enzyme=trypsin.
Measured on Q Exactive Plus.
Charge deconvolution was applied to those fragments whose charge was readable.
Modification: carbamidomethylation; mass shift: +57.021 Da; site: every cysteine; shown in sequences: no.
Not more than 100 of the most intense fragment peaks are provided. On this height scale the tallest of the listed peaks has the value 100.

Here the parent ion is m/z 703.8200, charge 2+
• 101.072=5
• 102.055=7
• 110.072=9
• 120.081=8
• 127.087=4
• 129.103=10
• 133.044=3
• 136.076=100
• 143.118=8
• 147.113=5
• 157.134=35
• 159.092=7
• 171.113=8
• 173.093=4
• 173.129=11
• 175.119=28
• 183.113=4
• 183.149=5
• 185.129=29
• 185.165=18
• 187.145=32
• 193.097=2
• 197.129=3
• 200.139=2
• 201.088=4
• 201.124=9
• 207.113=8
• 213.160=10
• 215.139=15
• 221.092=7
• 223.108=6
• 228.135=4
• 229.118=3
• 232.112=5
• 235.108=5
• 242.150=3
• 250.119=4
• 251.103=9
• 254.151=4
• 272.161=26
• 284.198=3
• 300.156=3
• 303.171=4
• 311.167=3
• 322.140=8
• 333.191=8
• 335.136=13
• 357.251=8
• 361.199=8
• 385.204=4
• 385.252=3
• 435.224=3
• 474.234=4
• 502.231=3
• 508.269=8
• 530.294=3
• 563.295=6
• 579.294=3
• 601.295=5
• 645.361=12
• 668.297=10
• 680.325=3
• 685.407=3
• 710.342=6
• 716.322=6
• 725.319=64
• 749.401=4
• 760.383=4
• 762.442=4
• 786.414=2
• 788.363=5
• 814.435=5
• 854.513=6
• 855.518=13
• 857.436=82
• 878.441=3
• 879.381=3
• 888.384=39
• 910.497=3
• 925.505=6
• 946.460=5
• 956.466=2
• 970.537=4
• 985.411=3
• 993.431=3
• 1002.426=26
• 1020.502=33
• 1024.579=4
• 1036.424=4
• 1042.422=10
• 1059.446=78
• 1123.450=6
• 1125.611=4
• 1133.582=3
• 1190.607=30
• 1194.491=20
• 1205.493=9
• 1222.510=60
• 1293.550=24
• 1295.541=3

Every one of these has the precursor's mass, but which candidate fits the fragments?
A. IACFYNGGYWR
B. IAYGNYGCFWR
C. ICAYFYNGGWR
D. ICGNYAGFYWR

The answer is IAYGNYGCFWR, option B.

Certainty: 0.99
Fragment assignments: y1 (175.119), y2 (361.199), y3 (508.269), y4 (668.297), y5 (725.319), y6 (888.384), y7 (1002.426), y8 (1059.446), y9 (1222.510), y10 (1293.550), b2 (185.129), y8-NH3 (1042.422), y9-NH3 (1205.493), b5-NH3 (502.231), a2 (157.134), internal-YG-CO (193.097), internal-AY-CO (207.113), internal-YG (221.092), internal-AY (235.108), internal-YGN (335.136), immonium F (120.081), immonium C(cam) (133.044), immonium Y (136.076), immonium W (159.092)